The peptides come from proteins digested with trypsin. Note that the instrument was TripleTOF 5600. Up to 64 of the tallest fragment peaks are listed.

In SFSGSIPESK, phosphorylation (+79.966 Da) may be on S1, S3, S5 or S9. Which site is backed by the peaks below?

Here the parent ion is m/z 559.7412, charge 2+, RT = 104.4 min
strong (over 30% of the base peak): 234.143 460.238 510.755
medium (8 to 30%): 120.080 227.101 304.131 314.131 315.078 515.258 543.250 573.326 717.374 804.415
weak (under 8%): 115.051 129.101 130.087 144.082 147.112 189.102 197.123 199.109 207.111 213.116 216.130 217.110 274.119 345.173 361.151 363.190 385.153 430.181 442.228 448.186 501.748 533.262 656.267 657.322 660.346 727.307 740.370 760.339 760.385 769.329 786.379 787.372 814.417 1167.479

The modification is placed on S1, which gives S[+79.9663]FSGSIPESK. Agreement with b_2 at 315.078 and y_8 at 804.415 is found for S1 but not for S3. The ions b_2 at 315.078, y_7 at 717.374 and y_8 at 804.415 fit S1 and not S5. S1 accounts for y_2 at 234.143, y_4 at 460.238 and y_7 at 717.374, which S9 cannot do.

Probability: 0.99
Peaks accounted for: 120.080 is Imm-F, 129.101 is y_1-H2O, 130.087 is y_1-NH3, 147.112 is y_1, 227.101 is int(PE), 234.143 is y_2, 304.131 is b_3-H3PO4, 314.131 is int(PES), 315.078 is b_2, 345.173 is y_3-H2O, 361.151 is b_4-H3PO4, 363.190 is y_3, 442.228 is y_4-H2O, 448.186 is b_5-H3PO4, 460.238 is y_4, 510.755 is parent-H3PO4++, 573.326 is y_5, 660.346 is y_6, 717.374 is y_7, 787.372 is b_8-H3PO4, 804.415 is y_8